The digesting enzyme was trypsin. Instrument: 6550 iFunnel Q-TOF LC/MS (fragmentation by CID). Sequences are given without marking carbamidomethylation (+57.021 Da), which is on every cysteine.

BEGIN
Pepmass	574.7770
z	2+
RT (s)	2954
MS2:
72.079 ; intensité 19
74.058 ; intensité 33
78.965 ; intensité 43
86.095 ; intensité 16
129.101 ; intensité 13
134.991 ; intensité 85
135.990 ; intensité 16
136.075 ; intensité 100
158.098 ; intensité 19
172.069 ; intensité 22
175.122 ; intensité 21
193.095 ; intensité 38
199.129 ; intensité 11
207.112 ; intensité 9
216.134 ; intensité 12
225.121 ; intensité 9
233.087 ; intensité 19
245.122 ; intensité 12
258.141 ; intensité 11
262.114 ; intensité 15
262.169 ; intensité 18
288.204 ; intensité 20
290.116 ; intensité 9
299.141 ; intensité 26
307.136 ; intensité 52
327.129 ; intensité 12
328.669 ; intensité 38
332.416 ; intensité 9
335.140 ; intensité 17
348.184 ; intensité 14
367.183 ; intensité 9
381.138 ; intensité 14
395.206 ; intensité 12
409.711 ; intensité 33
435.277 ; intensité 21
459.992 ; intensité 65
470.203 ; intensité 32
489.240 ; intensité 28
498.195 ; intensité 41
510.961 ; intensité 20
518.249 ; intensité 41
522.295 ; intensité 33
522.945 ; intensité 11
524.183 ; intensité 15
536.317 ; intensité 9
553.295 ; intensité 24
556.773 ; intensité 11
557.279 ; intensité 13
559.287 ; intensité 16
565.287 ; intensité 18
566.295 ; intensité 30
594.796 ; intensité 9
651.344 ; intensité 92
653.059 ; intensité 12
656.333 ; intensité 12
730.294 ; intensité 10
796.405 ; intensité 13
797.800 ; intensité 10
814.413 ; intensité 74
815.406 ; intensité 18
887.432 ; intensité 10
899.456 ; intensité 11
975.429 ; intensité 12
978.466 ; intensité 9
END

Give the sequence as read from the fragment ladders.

The precursor at m/z 574.7770, charge 2+, has a neutral mass of 1147.539 Da.

The y ions, taken from the C-terminus, build up from water plus a proton (19.018):
y1 175.122: +156.104 = R
y2 288.204: +113.082 = L/I
y3 435.277: +147.073 = F
y4 536.317: +101.040 = T
y5 651.344: +115.027 = D
y6 814.413: +163.069 = Y
The gap from the last y ion to the whole peptide (MH+) is 334.13, which corresponds to an unread stretch

b ladder (N-terminus first), start = proton (1.007):
b 172.069: +171.062 = possibly G + N (order not shown)
b 335.140: +163.071 = Y
b 498.195: +163.055 = Y

Together the steps give [gap 171.062]YYDTFLR, with each open stretch written as its mass. Any L could be I.

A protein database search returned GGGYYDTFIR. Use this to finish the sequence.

171.062 Da is GGG, whose residues add up to 171.064.
Calculated mass 1147.530 Da; observed 1147.539 Da.

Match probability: 90%
Ion assignments: {"86.10": "immonium L/I", "136.08": "immonium Y", "172.07": "b3", "175.12": "y1", "288.20": "y2", "335.14": "b4", "435.28": "y3", "470.20": "a5", "489.24": "y7++", "498.20": "b5", "536.32": "y4", "651.34": "y5", "796.41": "y6-H2O", "814.41": "y6"}